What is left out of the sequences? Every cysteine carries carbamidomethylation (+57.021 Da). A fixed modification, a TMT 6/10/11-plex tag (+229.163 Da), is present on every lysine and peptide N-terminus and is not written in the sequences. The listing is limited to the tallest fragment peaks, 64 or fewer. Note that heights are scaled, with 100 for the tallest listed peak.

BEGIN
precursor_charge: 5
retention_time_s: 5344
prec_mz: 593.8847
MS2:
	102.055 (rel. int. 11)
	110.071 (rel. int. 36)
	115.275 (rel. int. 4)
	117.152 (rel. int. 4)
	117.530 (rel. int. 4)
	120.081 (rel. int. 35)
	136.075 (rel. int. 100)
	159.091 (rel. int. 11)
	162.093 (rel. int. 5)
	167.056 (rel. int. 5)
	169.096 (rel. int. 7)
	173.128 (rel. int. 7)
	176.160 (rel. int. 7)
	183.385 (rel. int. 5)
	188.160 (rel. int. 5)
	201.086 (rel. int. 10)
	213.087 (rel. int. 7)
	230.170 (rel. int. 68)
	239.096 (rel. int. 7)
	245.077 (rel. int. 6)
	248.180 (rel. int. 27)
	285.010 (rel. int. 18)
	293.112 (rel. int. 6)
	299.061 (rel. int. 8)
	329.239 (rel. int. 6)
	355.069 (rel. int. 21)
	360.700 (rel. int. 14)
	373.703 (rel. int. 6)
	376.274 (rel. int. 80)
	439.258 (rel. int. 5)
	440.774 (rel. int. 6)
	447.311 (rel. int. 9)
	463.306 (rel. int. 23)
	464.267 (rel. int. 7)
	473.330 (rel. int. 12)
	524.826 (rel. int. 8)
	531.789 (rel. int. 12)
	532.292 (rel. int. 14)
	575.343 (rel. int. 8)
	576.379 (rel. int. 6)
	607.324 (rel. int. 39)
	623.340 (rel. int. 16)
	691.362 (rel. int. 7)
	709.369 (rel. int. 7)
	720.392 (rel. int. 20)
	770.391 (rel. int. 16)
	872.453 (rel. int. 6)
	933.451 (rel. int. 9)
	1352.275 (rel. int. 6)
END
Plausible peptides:
1) VYDYYETDEFAVAEYSAPCSK [0.90]
PTMs: only the fixed ones
Calculated monoisotopic mass: 2964.3781 Da
Cleavages seen: 8 of 20
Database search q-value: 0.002
Species: Bos taurus
Measured neutral mass: 2964.387 Da
Order not fixed by the main ion series: Y2-D3, E6-A17
Identified fragments:
y1	376.274
y2	463.306
y3	623.340
y4	720.392
y4++	360.700
b1	329.239
b3	607.324
b4	770.391
b5	933.451
internal-AP	169.096
internal-AE	201.086
internal-DE	245.077
internal-YE	293.112
Imm-E	102.055
Imm-F	120.081
Imm-Y	136.075
whole tag	230.170

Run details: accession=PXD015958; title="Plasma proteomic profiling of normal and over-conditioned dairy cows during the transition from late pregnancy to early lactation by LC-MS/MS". The sample under study is from Bos taurus. Conditions of this sample: strain: Holstein; material: blood plasma. The protease here was trypsin. Instrument: Q Exactive Plus.